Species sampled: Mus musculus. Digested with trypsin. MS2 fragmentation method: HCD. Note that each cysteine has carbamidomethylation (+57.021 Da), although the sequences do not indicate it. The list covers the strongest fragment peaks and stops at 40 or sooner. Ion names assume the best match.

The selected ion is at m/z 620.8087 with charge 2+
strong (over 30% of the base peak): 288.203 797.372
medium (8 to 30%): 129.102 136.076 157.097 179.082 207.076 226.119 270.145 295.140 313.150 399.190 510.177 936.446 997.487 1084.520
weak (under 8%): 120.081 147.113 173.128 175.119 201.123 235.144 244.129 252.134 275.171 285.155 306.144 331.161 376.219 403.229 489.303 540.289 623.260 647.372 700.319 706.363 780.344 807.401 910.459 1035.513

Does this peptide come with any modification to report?
Reportable modification: yes; carbamylation on the N-terminus.

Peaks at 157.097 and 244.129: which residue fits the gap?
A gap of 87.032 fits serine (S), residue mass 87.032.

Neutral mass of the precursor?
Multiplying (m/z − 1.00728) by 2 gives a neutral mass of 1239.603 Da.

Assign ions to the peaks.
* 797.372 = y6
* 288.203 = y2
* 313.150 = b3-H2O
* 157.097 = b1
* 129.102 = a1
* 399.190 = y6^2
* 510.177 = int(PCHD)
* 226.119 = b2-H2O
* 1084.520 = y9
* 997.487 = y8
* 175.119 = y1
* 540.289 = y4
* 700.319 = y5
* 331.161 = b3
* 910.459 = y7
* 780.344 = y6-NH3
* 244.129 = b2
* 173.128 = int(SI-CO)
* 201.123 = int(SI)
* 623.260 = int(PCHDI)
* 403.229 = y3

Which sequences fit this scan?
1. (carb)-LSSIPCHDIR (0.90)